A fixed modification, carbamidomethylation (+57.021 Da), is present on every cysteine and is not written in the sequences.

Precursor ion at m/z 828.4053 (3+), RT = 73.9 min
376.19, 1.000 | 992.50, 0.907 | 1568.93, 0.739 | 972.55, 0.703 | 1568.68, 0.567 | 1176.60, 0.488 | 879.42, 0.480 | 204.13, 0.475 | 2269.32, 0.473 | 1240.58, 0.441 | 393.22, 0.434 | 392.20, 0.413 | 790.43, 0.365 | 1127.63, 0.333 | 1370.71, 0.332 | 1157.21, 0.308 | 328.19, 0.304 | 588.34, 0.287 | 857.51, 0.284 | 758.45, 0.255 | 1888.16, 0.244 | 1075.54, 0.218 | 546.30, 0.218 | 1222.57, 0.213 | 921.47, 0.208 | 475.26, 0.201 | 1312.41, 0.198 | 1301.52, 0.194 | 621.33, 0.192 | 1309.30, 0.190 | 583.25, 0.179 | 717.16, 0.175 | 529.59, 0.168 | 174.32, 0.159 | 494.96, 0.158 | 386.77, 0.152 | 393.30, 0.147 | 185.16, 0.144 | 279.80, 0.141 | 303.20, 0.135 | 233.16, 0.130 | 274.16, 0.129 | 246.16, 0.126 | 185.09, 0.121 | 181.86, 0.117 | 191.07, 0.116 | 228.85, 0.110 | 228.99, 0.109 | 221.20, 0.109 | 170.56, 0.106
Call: LFDLVVM(ox)PGGMGGSNAMASSELVGK - toss-up, 50%; LFDLVVMPGGM(ox)GGSNAMASSELVGK - long shot, 35%
The peaks do not settle the modification site.
Protein match: Family C56 non-peptidase homologue (C56 family) (G4VDR4)
Residues: 64-88
Protein's organism: Schistosoma mansoni
Observed mass: 2482.194 Da
Fragment assignments, taking the likeliest candidate: 204.13 is y_2, 303.20 is y_3, 790.43 is y_8, 921.47 is y_9, 992.50 is y_10, 376.19 is b_3, 588.34 is b_5, 233.16 is a_2, 328.19 is internal DLV, 475.26 is internal FDLV

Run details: The sample was taken from Schistosoma mansoni. Recorded for this sample: material: esophageal fragment of adult worm; time: adult, 45 days after mouse infection. Proteolysis: trypsin. The mass spectrometer was Q Exactive HF.